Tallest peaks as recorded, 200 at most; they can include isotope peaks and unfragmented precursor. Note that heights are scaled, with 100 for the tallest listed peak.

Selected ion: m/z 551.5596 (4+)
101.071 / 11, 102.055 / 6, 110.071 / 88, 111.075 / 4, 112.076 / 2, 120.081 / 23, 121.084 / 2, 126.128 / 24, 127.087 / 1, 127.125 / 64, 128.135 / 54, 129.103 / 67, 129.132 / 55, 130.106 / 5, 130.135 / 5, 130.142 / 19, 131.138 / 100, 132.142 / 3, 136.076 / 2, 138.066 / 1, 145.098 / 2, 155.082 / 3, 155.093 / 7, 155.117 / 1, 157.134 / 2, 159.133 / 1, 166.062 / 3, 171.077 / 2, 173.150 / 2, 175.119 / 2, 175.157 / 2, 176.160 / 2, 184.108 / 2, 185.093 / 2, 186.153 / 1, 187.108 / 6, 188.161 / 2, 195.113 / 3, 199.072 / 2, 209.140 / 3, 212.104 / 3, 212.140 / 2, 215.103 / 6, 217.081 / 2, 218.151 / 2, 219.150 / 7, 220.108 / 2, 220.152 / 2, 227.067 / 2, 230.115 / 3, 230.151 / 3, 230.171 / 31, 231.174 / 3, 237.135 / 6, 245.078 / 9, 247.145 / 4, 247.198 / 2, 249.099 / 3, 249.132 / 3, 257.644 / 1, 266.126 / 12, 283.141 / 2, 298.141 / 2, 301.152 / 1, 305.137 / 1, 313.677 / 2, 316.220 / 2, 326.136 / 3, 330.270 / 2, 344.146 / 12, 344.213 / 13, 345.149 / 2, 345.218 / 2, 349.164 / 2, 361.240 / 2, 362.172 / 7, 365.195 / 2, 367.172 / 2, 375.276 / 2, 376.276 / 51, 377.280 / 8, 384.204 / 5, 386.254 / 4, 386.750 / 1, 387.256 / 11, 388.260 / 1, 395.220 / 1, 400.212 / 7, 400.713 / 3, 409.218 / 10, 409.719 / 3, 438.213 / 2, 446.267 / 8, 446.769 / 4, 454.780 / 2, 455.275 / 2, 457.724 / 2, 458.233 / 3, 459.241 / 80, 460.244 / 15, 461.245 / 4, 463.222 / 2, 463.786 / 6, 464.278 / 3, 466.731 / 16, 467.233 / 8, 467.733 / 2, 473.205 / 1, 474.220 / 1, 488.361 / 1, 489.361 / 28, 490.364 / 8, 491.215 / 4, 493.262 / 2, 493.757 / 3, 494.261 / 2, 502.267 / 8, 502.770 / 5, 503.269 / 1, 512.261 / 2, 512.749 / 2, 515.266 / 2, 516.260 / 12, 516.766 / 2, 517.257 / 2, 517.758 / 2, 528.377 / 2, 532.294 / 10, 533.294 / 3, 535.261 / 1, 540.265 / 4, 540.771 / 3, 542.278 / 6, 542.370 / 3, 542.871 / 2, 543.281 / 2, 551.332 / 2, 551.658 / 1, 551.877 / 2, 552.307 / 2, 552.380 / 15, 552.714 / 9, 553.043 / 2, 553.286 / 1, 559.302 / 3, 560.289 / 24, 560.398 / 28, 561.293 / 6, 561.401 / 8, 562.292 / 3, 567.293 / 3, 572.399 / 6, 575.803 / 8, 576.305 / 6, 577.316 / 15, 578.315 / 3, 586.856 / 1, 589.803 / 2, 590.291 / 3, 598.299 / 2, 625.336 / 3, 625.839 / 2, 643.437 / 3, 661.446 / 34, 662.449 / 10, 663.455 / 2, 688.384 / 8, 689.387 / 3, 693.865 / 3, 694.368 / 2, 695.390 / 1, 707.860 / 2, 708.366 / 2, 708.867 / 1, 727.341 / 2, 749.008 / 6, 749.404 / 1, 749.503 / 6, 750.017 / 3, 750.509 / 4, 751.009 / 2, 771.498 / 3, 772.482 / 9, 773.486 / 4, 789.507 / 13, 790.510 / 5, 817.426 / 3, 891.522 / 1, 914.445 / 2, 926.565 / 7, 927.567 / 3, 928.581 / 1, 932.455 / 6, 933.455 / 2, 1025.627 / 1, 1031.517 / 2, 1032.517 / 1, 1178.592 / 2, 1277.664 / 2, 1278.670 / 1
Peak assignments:
| m/z | ion |
|---|---|
| 376.276 | y1+ +K[TMT6plex] |
| 489.361 | y2+ +I |
| 560.398 | y3+ +A |
| 661.446 | y4+ +T |
| 789.507 | y5+ +Q |
| 926.565 | y6+ +H |
| 463.786 | y6++ |
| 1025.627 | y7+ +V |
| 586.856 | y8++ +F |
| 688.384 | b4+ |
| 817.426 | b5+ +E |
| 409.218 | b5++ |
| 932.455 | b6+ +D |
| 466.731 | b6++ |
| 1031.517 | b7+ +V |
| 516.260 | b7++ |
| 1178.592 | b8+ +F |
| 589.803 | b8++ |
| 1277.664 | b9+ +V |
| 707.860 | b10++ +H |
| 643.437 | y4-H2O+ |
| 771.498 | y5-H2O+ |
| 772.482 | y5-NH3+ |
| 386.254 | y5-H2O++ |
| 454.780 | y6-H2O++ |
| 455.275 | y6-NH3++ |
| 400.212 | b5-H2O++ |
| 914.445 | b6-H2O+ |
| 457.724 | b6-H2O++ |
| 187.108 | DV-CO internal |
| 199.072 | DT-H2O internal |
| 209.140 | VH-CO internal |
| 212.104 | QT-H2O internal |
| 215.103 | DV internal |
| 217.081 | DT internal |
| 219.150 | VF-CO internal |
| 227.067 | ED-H2O internal |
| 230.115 | QT internal |
| 237.135 | VH internal |
| 245.078 | ED internal |
| 247.145 | VF internal |
| 266.126 | HQ internal |
| 283.141 | QTA-H2O internal |
| 301.152 | QTA internal |
| 326.136 | EDV-H2O internal |
| 344.146 | EDV internal |
| 349.164 | HQT-H2O internal |
| 362.172 | DVF internal |
| 365.195 | VHQ internal |
| 367.172 | HQT internal |
| 384.204 | FVH internal |
| 438.213 | HQTA internal |
| 491.215 | EDVF internal |
| 512.261 | FVHQ internal |
| 101.071 | Q immonium |
| 102.055 | E immonium |
| 110.071 | H immonium |
| 120.081 | F immonium |
| 230.171 | whole tag |
| 126.128 | reporter |
| 127.125 | reporter |
| 128.135 | reporter |
| 129.132 | reporter |
| 130.135 | reporter |
| 130.142 | reporter |
| 131.138 | reporter |
| 111.075 | H immonium isotope |
| 121.084 | F immonium isotope |
| 132.142 | reporter isotope |
| 220.152 | VF-CO internal isotope |
| 231.174 | whole tag isotope |
| 345.149 | EDV internal isotope |
| 377.280 | y1+ isotope |
| 400.713 | b5-H2O++ isotope |
| 409.719 | b5++ isotope |
| 467.233 | b6++ isotope |
| 467.733 | b6++ 2nd isotope |
| 490.364 | y2+ isotope |
| 516.766 | b7++ isotope |
| 561.401 | y3+ isotope |
| 662.449 | y4+ isotope |
| 663.455 | y4+ 2nd isotope |
| 689.387 | b4+ isotope |
| 708.366 | b10++ isotope |
| 708.867 | b10++ 2nd isotope |
| 773.486 | y5-NH3+ isotope |
| 790.510 | y5+ isotope |
| 927.567 | y6+ isotope |
| 933.455 | b6+ isotope |
| 1032.517 | b7+ isotope |
| 1278.670 | b9+ isotope |
Shortlist:
* NDTK[TMT6plex]EDVFVHQTAIK[TMT6plex] (confidence 99%)
Modifications: a TMT 6/10/11-plex tag on K4 and a TMT 6/10/11-plex tag on K15
Chemical formula: C92[13C]8H161N23[15N]2O30
Monoisotopic mass: 2202.2050 Da
Bonds covered: 11 of 14
Order not fixed by the main ion series: N1-K4

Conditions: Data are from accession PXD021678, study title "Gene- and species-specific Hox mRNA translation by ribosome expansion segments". Origin (species): Mus musculus. The study asks how a stem-loop in the 5' UTR of mouse Hoxa9 mRNA recruits ribosomes through rRNA expansion segment ES9S. RNA-protein complexes were pulled down with 4xS1m-aptamer fusion RNAs (Hoxa9 elements P3 and P4 in C3H/10T1/2 cell lysate; Hoxa9 IRES180 and an unrelated viral IRES in E11.5 embryo lysate) against an aptamer-only control, and quantified by TMT 6plex. Conditions of this sample: strain: C3H/10T1/2; material: cell lysate; extract: 4xS1m aptamer RNA pulldown, RNase A eluate. The sample was digested using trypsin. Measured on LTQ Orbitrap Elite (HCD).